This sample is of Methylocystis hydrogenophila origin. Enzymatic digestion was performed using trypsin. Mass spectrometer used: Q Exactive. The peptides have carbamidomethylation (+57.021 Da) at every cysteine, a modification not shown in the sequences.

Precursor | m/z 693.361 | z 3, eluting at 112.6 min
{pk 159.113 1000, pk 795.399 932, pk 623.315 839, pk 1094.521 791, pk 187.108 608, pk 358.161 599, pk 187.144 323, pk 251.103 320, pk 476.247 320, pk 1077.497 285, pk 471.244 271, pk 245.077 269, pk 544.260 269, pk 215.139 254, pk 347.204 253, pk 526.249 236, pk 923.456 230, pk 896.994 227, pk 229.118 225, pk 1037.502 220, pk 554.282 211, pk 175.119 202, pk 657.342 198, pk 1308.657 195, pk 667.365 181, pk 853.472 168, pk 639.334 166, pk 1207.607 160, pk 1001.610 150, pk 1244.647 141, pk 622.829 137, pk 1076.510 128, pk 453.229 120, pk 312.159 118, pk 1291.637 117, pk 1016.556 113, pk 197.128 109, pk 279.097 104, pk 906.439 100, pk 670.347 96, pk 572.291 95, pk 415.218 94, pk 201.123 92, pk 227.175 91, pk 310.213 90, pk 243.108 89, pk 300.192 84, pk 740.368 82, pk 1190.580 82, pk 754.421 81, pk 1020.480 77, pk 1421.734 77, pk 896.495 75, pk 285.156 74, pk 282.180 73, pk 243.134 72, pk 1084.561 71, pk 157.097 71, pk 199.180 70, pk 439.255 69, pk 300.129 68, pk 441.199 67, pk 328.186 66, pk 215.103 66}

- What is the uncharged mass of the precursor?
  Neutral mass: 2077.061 Da; formula: (m/z − 1.00728) × 3.

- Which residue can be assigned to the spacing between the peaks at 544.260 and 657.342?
  The two peaks differ by 113.082; this matches leucine or isoleucine (L/I), residue mass 113.084.

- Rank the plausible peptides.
  - SVIDEIITIGNQTAFETAR (secure, 99%)

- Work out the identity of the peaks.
  a2: 159.11
y1: 175.12
b2: 187.11
internal-IT-28: 187.14
internal-IT-18: 197.13
internal-II-28: 199.18
internal-ID-28: 201.12
internal-IT: 215.14
internal-II: 227.18
internal-ID: 229.12
internal-NQ: 243.11
internal-EI: 243.13
internal-DE: 245.08
b3-18: 282.18
internal-IGN: 285.16
internal-GNQ: 300.13
b3: 300.19
y5^2+: 312.16
internal-VID: 328.19
y3: 347.20
internal-IDE: 358.16
b4: 415.22
y8-18^2+: 453.23
internal-IDEI: 471.24
y4: 476.25
b5-18: 526.25
b5: 544.26
y5: 623.32
b6-18: 639.33
b6: 657.34
y7: 795.40
b8-18: 853.47
y8-17: 906.44
y8: 923.46
y9-17: 1020.48
y9: 1037.50
y10-18: 1076.51
y10-17: 1077.50
y10: 1094.52
y11-17: 1190.58
y11: 1207.61
y12-17: 1291.64
y12: 1308.66
y13: 1421.73

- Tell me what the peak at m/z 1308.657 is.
  mz=1308.657; ion=y12; description=the last 12 residues (TIGNQTAFETAR), charge 1+

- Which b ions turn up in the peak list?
  b2, b3, b4, b5 and b6.